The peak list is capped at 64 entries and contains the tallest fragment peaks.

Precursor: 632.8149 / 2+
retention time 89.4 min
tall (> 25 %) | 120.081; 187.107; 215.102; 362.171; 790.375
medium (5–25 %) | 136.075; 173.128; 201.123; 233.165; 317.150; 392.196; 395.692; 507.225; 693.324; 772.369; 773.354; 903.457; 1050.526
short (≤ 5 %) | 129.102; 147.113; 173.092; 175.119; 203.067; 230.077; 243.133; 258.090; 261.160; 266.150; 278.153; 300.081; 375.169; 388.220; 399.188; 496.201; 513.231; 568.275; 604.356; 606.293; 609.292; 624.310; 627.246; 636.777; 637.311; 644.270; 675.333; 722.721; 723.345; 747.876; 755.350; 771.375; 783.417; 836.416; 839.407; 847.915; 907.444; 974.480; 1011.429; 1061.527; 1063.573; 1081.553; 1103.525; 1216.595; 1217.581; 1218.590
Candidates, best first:
1. DVFLPSVDNMK - 0.99
Modified residues: none | Chemical formula: C56H89N13O18S | Explained intensity: 76% | Cleavages seen: 9 of 10 | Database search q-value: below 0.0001 | Source protein: VIP36-like protein (LMAN2L, Q9H0V9) | Taxon: Homo sapiens
Peak annotations:
120.08 imm F
129.10 y1-H2O
147.11 y1
187.11 a2
215.10 b2
230.08 int. DN
233.17 int. FL-CO
261.16 int. FL
278.15 y2
362.17 b3
375.17 y3-NH3
392.20 y3
395.69 y7²⁺
399.19 int. PSVD
507.23 y4
513.23 int. PSVDN
606.29 y5
644.27 int. PSVDNM
693.32 y6
772.37 y7-H2O
773.35 y7-NH3
790.38 y7
903.46 y8
1050.53 y9

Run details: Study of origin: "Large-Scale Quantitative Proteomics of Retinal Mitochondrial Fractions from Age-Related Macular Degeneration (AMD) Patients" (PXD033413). Source species: Homo sapiens. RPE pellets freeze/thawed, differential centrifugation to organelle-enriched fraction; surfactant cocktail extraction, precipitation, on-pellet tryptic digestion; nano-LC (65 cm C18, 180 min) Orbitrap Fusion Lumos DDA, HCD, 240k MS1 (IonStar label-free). Conditions of this sample: material: retinal pigment epithelium, organelle-enriched fraction; clinical group: early AMD (Minnesota Grading System stage 2). Peptides were produced with trypsin as the protease. Run on Orbitrap Fusion Lumos.